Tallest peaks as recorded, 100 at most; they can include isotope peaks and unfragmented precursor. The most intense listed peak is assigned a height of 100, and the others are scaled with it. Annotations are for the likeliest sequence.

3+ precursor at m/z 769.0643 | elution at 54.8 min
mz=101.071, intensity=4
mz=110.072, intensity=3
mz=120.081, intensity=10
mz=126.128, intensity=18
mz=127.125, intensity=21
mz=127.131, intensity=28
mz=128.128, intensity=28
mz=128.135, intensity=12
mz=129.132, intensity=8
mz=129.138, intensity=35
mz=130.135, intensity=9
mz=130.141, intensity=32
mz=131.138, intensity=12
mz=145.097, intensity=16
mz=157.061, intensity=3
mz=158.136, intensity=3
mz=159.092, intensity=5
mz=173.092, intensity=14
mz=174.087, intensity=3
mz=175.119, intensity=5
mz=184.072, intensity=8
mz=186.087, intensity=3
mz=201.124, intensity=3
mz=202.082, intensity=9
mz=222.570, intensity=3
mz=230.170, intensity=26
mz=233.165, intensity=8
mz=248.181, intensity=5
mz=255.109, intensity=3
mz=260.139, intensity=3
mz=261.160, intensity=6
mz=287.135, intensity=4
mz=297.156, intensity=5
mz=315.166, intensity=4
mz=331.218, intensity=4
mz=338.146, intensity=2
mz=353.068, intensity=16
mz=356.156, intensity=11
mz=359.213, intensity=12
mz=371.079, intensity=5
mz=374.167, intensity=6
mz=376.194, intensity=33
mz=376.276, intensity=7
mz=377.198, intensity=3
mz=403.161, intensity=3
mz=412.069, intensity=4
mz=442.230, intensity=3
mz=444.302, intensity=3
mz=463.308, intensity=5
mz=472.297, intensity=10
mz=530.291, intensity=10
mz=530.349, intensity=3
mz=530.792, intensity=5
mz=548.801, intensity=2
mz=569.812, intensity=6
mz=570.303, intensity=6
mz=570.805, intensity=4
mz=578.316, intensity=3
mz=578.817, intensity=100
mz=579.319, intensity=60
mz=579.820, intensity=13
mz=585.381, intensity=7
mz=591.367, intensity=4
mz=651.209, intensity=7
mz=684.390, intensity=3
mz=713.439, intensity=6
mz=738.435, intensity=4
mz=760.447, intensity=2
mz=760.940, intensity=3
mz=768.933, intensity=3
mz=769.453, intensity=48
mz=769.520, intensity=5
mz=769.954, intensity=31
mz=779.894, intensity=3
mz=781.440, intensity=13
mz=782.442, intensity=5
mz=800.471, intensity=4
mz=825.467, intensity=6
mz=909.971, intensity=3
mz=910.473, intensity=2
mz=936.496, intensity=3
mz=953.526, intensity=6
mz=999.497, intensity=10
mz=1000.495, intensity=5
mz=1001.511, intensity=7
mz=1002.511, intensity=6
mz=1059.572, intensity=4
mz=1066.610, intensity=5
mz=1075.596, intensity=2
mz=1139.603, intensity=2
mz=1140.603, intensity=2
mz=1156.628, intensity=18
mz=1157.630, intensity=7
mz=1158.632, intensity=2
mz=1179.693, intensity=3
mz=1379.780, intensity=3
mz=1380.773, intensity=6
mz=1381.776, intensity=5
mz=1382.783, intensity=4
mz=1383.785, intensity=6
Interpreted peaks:
y1 175.119
y4 376.194
y8 1059.572
y8++ 530.291
y9 1156.628
y9++ 578.817
y12++ 779.894
y14++ 909.971
b2 173.092
b3 287.135
b4 374.167
y9-NH3 1139.603
y9-H2O++ 569.812
y9-NH3++ 570.303
y16-NH3++ 1001.511
b4-H2O 356.156
a2 145.097
int(NS-CO) 174.087
int(NS-H2O) 184.072
int(AN) 186.087
int(SI) 201.124
int(NS) 202.082
int(IF-CO) 233.165
int(IF) 261.160
int(NSI-H2O) 297.156
int(NSI) 315.166
int(TWD) 403.161
int(PK[TMT6plex]ND) 684.390
int(PPK[TMT6plex]ND) 781.440
immonium F 120.081
immonium W 159.092
cleaved tag 230.170
tag reporter 126.128
tag reporter 127.125
tag reporter 127.131
tag reporter 128.128
tag reporter 128.135
tag reporter 129.132
tag reporter 129.138
tag reporter 130.135
tag reporter 130.141
tag reporter 131.138
y4 isotope 377.198
y8++ isotope 530.792
y9-NH3++ isotope 570.805
y9++ isotope 579.319
y9++ 2nd isotope 579.820
int(PPK[TMT6plex]ND) isotope 782.442
y14++ isotope 910.473
y9-NH3 isotope 1140.603
y9 isotope 1157.630
y9 2nd isotope 1158.632
Candidate sequences:
  TANSIFLTWDPPK[TMT6plex]NDGGSR, probability 0.99
Calculated mass: 2304.1701 Da
Precursor mass error: +0.4 ppm
Cleavages seen: 9 of 18
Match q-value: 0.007
From protein: Titin (Ttn, A2ASS6)
Location: 15389-15407
Organism: Mus musculus
Neutral mass: 2304.171 Da
Order not shown by the fragments: T1-A2, F6-L7, T8-D10, P12-D15, G16-S18

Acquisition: Organism(s): Mus musculus. The protease used was trypsin. Fragmentation was carried out by HCD, with Q Exactive as the instrument.